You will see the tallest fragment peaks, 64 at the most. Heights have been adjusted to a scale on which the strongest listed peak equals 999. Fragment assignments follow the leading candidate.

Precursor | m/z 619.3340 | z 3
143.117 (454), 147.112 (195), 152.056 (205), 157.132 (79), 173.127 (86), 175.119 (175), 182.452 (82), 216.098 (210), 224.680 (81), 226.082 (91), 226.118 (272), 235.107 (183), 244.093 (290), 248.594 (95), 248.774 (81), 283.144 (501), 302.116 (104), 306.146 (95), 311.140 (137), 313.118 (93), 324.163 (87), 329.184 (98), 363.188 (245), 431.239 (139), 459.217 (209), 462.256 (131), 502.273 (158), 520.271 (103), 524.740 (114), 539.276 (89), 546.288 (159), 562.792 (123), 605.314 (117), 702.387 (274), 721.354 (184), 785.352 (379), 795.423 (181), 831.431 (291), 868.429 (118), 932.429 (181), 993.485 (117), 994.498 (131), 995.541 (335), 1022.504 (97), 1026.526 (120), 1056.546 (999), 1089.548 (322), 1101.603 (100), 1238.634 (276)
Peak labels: y(1) +R (175.119), y(3) +QQ (431.239), y(4) +A (502.273), y(6) +SL (702.387), y(7) +E (831.431), y(9) +PQ (1056.546), b(4) (329.184), a(2) (143.117)
Hits:
* AVGTVSSVVPQESLAQQR - high
Modifications: none | Theoretical neutral mass: 1854.9799 Da | Precursor error: +0.1 ppm | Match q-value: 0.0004 | Protein match: GTP-binding protein cgp-1 (cgp-1, Q18905)

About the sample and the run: Sample organism: Caenorhabditis elegans. The sample: material: whole worm lysate, RNA bait pulldown; time: gravid adult; medium: NGM plates with E. coli HB101. Proteins were cut into peptides with trypsin. Instrument used: Q Exactive. Note that fragments of known charge are reported as if singly charged.